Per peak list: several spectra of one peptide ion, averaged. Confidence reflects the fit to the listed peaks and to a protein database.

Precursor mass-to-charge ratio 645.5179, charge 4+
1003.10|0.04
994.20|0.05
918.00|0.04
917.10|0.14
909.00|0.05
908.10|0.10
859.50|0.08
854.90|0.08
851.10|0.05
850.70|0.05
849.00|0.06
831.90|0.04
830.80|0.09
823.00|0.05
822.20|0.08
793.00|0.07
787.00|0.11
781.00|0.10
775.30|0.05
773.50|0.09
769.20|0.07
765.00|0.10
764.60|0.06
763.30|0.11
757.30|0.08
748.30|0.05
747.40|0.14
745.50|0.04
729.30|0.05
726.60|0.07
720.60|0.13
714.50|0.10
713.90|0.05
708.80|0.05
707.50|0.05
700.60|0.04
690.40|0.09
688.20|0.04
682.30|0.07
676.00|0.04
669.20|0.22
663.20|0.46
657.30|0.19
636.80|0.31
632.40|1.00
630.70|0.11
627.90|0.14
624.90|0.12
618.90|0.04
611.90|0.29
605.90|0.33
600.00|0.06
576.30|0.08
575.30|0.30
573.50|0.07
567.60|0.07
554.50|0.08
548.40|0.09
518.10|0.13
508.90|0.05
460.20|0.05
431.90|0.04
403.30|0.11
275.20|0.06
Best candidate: QALEEKEKDDDDEDGDGDGDGAAGK, secure
Modified residues: none | Monoisotopic mass: 2578.0427 Da | Intensity explained: 32% | Protein: Methionine aminopeptidase 2 (Metap2, P38062) | Residues: 74-98 | Species: Rattus norvegicus
Explained peaks:
  275.20 y3
  403.30 y5
  460.20 y11^2
  518.10 y12^2
  575.30 y7
  576.30 y7 13C
  611.90 b16^3
  627.90 y19^3
  630.70 b17^3 or y14-H2O^2
  669.20 b18^3
  690.40 y8
  747.40 y9
  748.30 y9 13C
  773.50 b13^2
  830.80 b14^2
  859.50 b15^2
  908.10 b16-H2O^2
  917.10 b16^2
  1003.10 b18^2

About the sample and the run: Species of origin: Rattus norvegicus. MS2 fragmentation method: CID. Fragment tolerance: 0.5 m/z.